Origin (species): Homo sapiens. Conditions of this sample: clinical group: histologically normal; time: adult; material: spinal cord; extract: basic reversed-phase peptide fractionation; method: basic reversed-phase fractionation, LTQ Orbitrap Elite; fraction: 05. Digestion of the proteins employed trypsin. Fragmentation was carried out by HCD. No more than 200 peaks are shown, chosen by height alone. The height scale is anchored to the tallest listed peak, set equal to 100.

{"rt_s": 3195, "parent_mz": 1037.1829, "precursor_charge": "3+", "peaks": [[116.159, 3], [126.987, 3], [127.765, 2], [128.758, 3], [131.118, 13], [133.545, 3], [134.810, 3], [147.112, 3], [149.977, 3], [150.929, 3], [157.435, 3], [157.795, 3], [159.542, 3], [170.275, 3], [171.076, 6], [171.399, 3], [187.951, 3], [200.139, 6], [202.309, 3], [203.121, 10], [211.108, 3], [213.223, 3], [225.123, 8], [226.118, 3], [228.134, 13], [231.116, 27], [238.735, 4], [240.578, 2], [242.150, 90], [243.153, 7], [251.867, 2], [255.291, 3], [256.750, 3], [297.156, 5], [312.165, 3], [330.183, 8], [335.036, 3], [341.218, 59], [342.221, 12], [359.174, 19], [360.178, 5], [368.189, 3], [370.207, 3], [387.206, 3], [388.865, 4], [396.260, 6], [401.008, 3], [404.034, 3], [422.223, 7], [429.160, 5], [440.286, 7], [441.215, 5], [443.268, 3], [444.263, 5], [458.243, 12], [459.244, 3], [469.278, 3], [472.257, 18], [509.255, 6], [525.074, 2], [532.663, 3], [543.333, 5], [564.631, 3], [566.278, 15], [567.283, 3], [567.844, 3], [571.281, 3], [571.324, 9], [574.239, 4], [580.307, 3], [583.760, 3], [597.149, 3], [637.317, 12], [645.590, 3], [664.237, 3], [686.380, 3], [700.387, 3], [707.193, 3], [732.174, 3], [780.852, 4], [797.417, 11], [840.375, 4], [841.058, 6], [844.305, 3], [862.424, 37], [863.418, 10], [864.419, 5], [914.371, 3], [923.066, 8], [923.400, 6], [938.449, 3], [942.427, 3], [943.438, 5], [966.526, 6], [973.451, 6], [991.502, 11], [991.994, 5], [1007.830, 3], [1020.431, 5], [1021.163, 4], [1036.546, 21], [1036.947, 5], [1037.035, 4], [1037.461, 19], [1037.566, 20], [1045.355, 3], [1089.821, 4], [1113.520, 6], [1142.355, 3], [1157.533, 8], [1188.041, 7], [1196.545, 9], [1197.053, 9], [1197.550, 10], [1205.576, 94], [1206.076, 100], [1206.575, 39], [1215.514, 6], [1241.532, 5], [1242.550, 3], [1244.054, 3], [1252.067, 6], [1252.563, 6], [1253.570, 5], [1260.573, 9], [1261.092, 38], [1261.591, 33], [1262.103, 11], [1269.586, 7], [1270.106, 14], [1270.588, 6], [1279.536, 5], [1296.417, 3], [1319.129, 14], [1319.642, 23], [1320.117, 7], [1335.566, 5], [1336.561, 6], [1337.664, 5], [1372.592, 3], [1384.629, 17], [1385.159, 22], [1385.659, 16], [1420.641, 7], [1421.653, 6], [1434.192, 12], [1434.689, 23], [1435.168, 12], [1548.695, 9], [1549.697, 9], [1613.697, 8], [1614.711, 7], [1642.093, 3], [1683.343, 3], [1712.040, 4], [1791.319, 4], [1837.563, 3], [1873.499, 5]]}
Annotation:
* 1206.076 = y23++ isotope
* 1205.576 = y23++
* 242.150 = b2
* 341.218 = b3
* 1206.575 = y23++ 2nd isotope
* 1261.092 = y24-NH3++
* 862.424 = y9
* 1261.591 = y24-NH3++ isotope
* 231.116 = internal-VM
* 1434.689 = y27++ isotope
* 1319.642 = y25++ isotope
* 359.174 = internal-QVM
* 472.257 = b4
* 566.278 = y6
* 1319.129 = y25++
* 228.134 = internal-QV
* 1434.192 = y27++
* 342.221 = b3 isotope
* 637.317 = y7
* 458.243 = internal-QVMV
* 1262.103 = y24-NH3++ 2nd isotope
* 991.502 = y19++
* 203.121 = internal-VM-CO
* 571.324 = b5
* 330.183 = internal-VMV
* 225.123 = b2-NH3
* 422.223 = y4
* 243.153 = b2 isotope
* 973.451 = y10-NH3
* 1113.520 = y21++
* 509.255 = y5
* 200.139 = internal-QV-CO
* 429.160 = internal-PSED
* 360.178 = internal-QVM isotope
* 543.333 = a5
* 444.263 = a4
* 297.156 = internal-PQA
* 567.283 = y6 isotope
* 147.112 = y1
* 459.244 = internal-QVMV isotope
* 226.118 = internal-QP
Candidates, best first:
* IQVMVQPSEDIVRPENGPEQPQAGSSTSK as its M+1 isotope [90%]
Matched intensity: 57%; Protein match: Sodium- and chloride-dependent GABA transporter 1 (SLC6A1, P30531); Measured neutral mass: 3108.527 Da (M+1 peak); Order not shown by the fragments: I1-Q2, P7-S8, E9-D10, I11-Q20, P21-Q22, S26-S28